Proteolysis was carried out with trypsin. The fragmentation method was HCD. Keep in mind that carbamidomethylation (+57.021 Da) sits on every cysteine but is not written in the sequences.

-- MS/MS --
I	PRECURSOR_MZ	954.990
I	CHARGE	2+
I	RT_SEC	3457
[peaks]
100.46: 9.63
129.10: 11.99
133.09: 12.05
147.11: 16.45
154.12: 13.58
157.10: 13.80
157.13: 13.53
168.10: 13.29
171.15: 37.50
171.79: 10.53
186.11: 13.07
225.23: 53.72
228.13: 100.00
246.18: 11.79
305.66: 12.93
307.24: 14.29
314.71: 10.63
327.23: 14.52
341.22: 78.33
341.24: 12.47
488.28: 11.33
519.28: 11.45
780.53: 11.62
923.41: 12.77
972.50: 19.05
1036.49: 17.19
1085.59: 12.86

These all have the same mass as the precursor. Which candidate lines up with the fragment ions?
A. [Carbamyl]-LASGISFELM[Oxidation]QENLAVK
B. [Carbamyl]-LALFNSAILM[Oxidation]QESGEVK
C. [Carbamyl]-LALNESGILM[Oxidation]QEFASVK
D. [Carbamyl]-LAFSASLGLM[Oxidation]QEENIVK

Candidate B, [Carbamyl]-LALFNSAILM[Oxidation]QESGEVK. Series b and y, matched ions: 4 for A, 9 for B, 5 for C and 4 for D.

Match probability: 90%
What each peak is: 129.10 is a1 | 147.11 is y1 | 157.10 is b1 | 228.13 is b2 | 246.18 is y2 | 341.22 is b3 | 488.28 is b4 | 519.28 is y5 | 923.41 is y8 | 972.50 is y9-CH4SO | 1036.49 is y9 | 1085.59 is y10-CH4SO